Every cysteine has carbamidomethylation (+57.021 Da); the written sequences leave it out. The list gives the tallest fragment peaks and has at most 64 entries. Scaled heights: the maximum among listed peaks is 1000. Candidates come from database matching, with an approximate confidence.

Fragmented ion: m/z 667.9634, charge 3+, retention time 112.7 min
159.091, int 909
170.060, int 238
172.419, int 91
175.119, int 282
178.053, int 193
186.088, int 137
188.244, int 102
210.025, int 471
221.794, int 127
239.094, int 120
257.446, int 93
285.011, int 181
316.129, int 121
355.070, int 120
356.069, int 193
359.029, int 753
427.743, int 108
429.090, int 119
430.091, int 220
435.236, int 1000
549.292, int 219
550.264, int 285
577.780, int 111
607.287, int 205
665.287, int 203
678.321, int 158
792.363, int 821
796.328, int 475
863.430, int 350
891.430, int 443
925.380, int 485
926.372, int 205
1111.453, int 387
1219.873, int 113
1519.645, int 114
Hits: {"REASYANVWEMDDPYR": 0.99}
Mods: none
Calculated monoisotopic mass: 2000.8687 Da
Intensity explained: 58%
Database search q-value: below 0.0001
Order not fixed by the main ion series: R1-Y5, P14-Y15
What each peak is: imm. W (159.091), y1 (175.119), int(AN) (186.088), int(WE) (316.129), y3 (435.236), y4 (550.264), b5 (607.287), y5 (665.287), b6 (678.321), b7 (792.363), y6 (796.328), b8 (891.430), y7 (925.380), y8 (1111.453)

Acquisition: The study covers Leishmania tarentolae and Trypanosoma cruzi cruzi. The digestion used trypsin. Instrument | Q Exactive.